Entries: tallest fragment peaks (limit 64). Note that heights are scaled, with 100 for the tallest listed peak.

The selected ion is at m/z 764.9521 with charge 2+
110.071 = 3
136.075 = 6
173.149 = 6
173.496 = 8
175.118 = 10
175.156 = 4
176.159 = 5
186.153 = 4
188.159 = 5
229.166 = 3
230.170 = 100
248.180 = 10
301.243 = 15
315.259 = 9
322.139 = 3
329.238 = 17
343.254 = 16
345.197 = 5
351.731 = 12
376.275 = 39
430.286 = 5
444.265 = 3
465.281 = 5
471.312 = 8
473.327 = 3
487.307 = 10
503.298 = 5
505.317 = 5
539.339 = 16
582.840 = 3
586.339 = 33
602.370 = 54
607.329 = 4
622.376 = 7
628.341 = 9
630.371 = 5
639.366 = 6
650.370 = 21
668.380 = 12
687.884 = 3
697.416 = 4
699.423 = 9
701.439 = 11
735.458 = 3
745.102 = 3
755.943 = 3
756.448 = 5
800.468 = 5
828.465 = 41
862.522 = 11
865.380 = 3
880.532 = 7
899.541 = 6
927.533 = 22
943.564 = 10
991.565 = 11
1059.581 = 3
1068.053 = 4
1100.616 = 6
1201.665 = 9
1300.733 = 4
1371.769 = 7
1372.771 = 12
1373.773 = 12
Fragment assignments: 376.275 -> y1 | 505.317 -> y2 | 602.370 -> y3 | 701.439 -> y4 | 943.564 -> y6 | 343.254 -> b1 | 471.312 -> b2 | 586.339 -> b3 | 699.423 -> b4 | 828.465 -> b5 | 927.533 -> b6 | 487.307 -> y2-H2O | 315.259 -> a1 | 800.468 -> a5 | 899.541 -> a6 | 755.943 -> parent-H2O++ | 230.170 -> intact tag | 756.448 -> parent-H2O++ iso1
Top hit: (+229.16)-LQDLEVPEK(+229.16) (firm)
Modified residues: a TMT 6/10/11-plex tag on the N-terminus and a TMT 6/10/11-plex tag on K9; Monoisotopic mass: 1527.8914 Da; Mass error: -1.1 ppm; Bonds covered: 8 of 8; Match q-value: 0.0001
Probably mixed in: (+229.16)-VTGYIVEYK(+229.16) [z=2] - 430.286 -> b2 | 539.339 -> y2 | 650.370 -> b4 | 668.380 -> y3 | 862.522 -> b6 | 880.532 -> y5 | 991.565 -> b7 | 1100.616 -> y7 | 1201.665 -> y8

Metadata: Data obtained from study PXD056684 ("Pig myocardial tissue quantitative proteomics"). Species sampled: Sus scrofa domesticus. Experimental condition: strain: Large White; material: myocardial tissue. The proteins were cleaved with trypsin. Precursors were fragmented using HCD; instrument: Orbitrap Fusion.